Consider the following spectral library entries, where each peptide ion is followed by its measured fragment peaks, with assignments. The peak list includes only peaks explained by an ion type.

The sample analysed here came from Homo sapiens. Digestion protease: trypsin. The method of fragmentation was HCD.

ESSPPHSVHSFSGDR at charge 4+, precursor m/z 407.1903
<pre>
110.072: 0.76 [imm H]
120.082: 0.31 [imm F]
145.062: 0.03 [int SG]
157.098: 0.40 [int SP-CO]
158.093: 0.07 [y1-NH3]
167.083: 0.09 [int SP-H2O]
175.120: 0.86 [y1]
185.093: 0.08 [int SP]
195.114: 0.10 [int PP]
199.073: 0.15 [b2-H2O]
225.100: 0.22 [int HS]
235.121: 0.80 [int PH]
290.148: 0.04 [y2]
304.142: 0.07 [int PHS-H2O]
306.157: 0.11 [int HSV-H2O]
322.151: 0.07 [int PHS]
324.169: 0.10 [int HSV]
347.170: 0.22 [y3]
394.182: 0.05 [y7-H2O²⁺]
417.177: 0.04 [y4-NH3]
434.202: 1.00 [y4]
496.237: 0.03 [y9²⁺]
518.277: 0.12 [int PPHSV]
555.760: 0.07 [y10-H2O²⁺]
558.281: 0.06 [int PHSVH]
564.768: 0.06 [y10²⁺]
581.271: 0.39 [y5]
613.297: 0.04 [y11²⁺]
650.295: 0.11 [y6-H2O]
655.334: 0.07 [int PPHSVH]
668.304: 0.76 [y6]
787.356: 0.08 [y7-H2O]
805.365: 0.19 [y7]
904.433: 0.16 [y8]
991.463: 0.37 [y9]
</pre>
Probability correct: 0.99

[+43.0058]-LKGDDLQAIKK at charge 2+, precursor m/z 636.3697
<pre>
101.108: 0.01 [imm K]
129.102: 1.00 [a1]
130.086: 0.05 [y1-NH3]
147.113: 0.12 [y1]
157.097: 0.02 [b1]
242.186: 0.14 [int IK]
257.197: 0.03 [a2]
268.165: 0.04 [b2-NH3]
275.207: 0.14 [y2]
285.193: 0.01 [b2]
301.150: 0.01 [int KGD]
313.187: 0.01 [int LQA]
388.291: 0.03 [y3]
401.167: 0.01 [int GDDL]
416.178: 0.02 [int KGDD]
428.213: 0.01 [int DLQA]
457.241: 0.01 [b4]
459.329: 0.05 [y4]
494.278: 0.02 [y9²⁺]
549.318: 0.02 [y10-H2O²⁺]
549.812: 0.04 [y10-NH3²⁺]
555.241: 0.01 [b5-NH3]
558.325: 0.29 [y10²⁺]
572.266: 0.03 [b5]
587.387: 0.03 [y5]
627.857: 0.09 [p-NH3²⁺]
668.326: 0.01 [b6-NH3]
700.472: 0.07 [y6]
815.498: 0.07 [y7]
867.423: 0.01 [b8-NH3]
930.526: 0.06 [y8]
969.538: 0.05 [y9-H2O]
980.504: 0.02 [b9-NH3]
987.547: 0.58 [y9]
1115.642: 0.04 [y10]
</pre>
Probability correct: 0.99

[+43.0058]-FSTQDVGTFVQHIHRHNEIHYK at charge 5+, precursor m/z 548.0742
<pre>
191.082: 0.19 [b1]
310.176: 0.47 [y2]
345.140: 0.17 [int TQD]
432.173: 0.28 [int STQD]
447.238: 0.16 [y3]
570.971: 0.19 [y13³⁺]
604.240: 0.15 [b5-H2O]
617.315: 0.39 [y9²⁺]
619.995: 0.34 [y14³⁺]
653.676: 0.17 [y15³⁺]
654.007: 0.28 [y15³⁺ iso1]
672.684: 1.00 [y16³⁺]
683.330: 0.15 [b17³⁺]
742.389: 0.49 [y11²⁺]
806.420: 0.38 [y12²⁺]
855.950: 0.22 [y13²⁺]
929.485: 0.23 [y14²⁺]
940.467: 0.17 [y7]
999.518: 0.14 [y16-H2O²⁺]
1008.518: 0.18 [y16²⁺]
</pre>
Probability correct: 0.99

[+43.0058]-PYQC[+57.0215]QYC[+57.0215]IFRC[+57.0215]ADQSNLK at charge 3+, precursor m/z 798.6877
<pre>
260.197: 0.09 [y2]
276.134: 0.17 [a2]
289.097: 0.10 [int QC[+57.0215]]
292.128: 0.08 [int YQ]
304.129: 0.27 [b2]
374.240: 0.05 [y3]
432.188: 0.08 [b3]
444.246: 0.07 [y4-NH3]
452.158: 0.06 [int YQC[+57.0215]]
461.275: 0.09 [y4]
546.269: 0.05 [y9²⁺]
571.326: 0.06 [y5-H2O]
572.304: 0.09 [y5-NH3]
589.331: 0.29 [y5]
592.213: 0.07 [b4]
619.801: 0.12 [y10²⁺]
676.349: 0.09 [y11²⁺]
704.360: 0.09 [y6]
756.359: 0.23 [y12²⁺]
837.890: 0.32 [y13²⁺]
893.408: 0.13 [y14-NH3²⁺]
901.920: 0.30 [y14²⁺]
935.428: 0.08 [y8]
973.418: 0.09 [y15-NH3²⁺]
981.935: 1.00 [y15²⁺]
1036.959: 0.06 [y16-H2O²⁺]
1037.454: 0.40 [y16-NH3²⁺]
1045.967: 0.49 [y16²⁺]
1091.537: 0.07 [y9]
1127.497: 0.36 [y17²⁺]
1238.598: 0.06 [y10]
</pre>
Probability correct: 0.99